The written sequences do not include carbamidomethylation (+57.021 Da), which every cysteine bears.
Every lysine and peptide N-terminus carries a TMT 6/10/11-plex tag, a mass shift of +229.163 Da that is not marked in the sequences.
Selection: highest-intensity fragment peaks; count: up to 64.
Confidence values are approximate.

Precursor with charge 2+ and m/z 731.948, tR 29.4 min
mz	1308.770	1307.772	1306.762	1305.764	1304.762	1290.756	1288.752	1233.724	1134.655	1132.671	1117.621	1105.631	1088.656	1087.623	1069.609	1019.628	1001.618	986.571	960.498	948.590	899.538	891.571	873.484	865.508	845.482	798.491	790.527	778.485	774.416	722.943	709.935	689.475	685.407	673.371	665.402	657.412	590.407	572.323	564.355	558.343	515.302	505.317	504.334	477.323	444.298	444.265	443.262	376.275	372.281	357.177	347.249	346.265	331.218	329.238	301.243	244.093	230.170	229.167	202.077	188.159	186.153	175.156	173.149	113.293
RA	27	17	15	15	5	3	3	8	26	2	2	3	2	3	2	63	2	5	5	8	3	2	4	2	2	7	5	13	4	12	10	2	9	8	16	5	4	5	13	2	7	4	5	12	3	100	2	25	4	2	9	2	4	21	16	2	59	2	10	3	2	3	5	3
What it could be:
1. VN(+0.98)AGIITSTK | 99%
Mods: deamidation on N2 | Molecular formula: C59[13C]8H117N13[15N]2O20 | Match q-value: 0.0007
Labelled peaks:
* 444.265 = b2
* 1019.628 = y8
* 230.170 = cleaved tag
* 1134.655 = y9
* 376.275 = y1
* 329.238 = b1
* 301.243 = a1
* 665.402 = y4
* 778.485 = y5
* 564.355 = y3
* 477.323 = y2
* 722.943 = precursor-H2O^2
* 685.407 = b5
* 948.590 = y7
* 798.491 = b6
* 515.302 = b3
* 572.323 = b4
* 657.412 = a5
* 986.571 = b8
* 1087.623 = b9
* 899.538 = b7
* 891.571 = y6
* 1001.618 = y8-H2O
* 1117.621 = y9-NH3
* 244.093 = int(N(+0.98)AG)
* 1069.609 = b9-H2O
* 357.177 = int(N(+0.98)AGI)

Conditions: Biological source: Chryseobacterium sp. P567. Sample conditions: strain: WX1; material: cells; time: 24 h; medium: doxycycline degradation medium. Proteins were subjected to digestion with trypsin. The mass spectrometer used was Orbitrap Exploris 480, with HCD as the fragmentation method.